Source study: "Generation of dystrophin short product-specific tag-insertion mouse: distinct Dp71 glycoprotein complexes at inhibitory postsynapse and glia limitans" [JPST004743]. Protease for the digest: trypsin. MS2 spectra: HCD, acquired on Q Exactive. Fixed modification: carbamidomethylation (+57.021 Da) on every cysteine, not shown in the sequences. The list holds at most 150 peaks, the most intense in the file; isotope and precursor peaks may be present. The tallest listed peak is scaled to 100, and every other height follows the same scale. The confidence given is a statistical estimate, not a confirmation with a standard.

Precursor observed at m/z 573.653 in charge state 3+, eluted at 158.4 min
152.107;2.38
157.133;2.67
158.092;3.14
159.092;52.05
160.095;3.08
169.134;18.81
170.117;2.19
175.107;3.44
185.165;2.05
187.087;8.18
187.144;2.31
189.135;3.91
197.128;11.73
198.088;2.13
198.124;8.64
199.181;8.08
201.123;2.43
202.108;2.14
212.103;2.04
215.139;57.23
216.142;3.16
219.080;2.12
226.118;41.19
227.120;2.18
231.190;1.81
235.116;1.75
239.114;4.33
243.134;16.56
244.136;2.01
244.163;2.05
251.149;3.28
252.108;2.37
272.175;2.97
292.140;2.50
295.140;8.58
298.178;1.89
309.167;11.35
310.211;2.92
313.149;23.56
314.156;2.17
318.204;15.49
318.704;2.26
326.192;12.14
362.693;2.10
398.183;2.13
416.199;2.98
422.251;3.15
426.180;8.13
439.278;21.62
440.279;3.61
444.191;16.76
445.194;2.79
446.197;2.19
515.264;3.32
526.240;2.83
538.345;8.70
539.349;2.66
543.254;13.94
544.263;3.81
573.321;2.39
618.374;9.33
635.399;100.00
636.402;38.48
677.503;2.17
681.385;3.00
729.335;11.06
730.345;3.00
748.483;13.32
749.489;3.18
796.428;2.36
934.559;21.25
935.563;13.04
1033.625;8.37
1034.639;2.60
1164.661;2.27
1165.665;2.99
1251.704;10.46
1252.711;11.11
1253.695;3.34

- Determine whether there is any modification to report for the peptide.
  Yes, it carries methylation on R14.

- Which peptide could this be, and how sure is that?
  {"LEPQSMVWLPVLHR[+14.0157]": "90%"}

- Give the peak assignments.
  - 189.135: y1
- 326.192: y2
- 439.278: y3
- 538.345: y4
- 635.399: y5
- 318.204: y5 2+
- 748.483: y6
- 934.559: y7
- 1033.625: y8
- 1164.661: y9
- 1251.704: y10
- 243.134: b2
- 309.167: y2-NH3
- 422.251: y3-NH3
- 618.374: y5-NH3
- 681.385: y11-H2O 2+
- 215.139: a2
- 169.134: int. PV-CO
- 197.128: int. PV
- 198.124: int. PQ-CO
- 219.080: int. SM
- 226.118: int. PQ
- 251.149: int. LH
- 295.140: int. PQS-H2O
- 310.211: int. LPV
- 313.149: int. PQS
- 444.191: int. PQSM
- 729.335: int. PQSMVW
- 159.092: Imm-W
- 160.095: Imm-W M+1
- 216.142: a2 M+1
- 227.120: int. PQ M+1
- 244.136: b2 M+1
- 314.156: int. PQS M+1
- 318.704: y5 2+ M+1
- 440.279: y3 M+1
- 445.194: int. PQSM M+1
- 539.349: y4 M+1
- 636.402: y5 M+1
- 730.345: int. PQSMVW M+1
- 749.489: y6 M+1
- 935.563: y7 M+1
- 1165.665: y9 M+1
- 1252.711: y10 M+1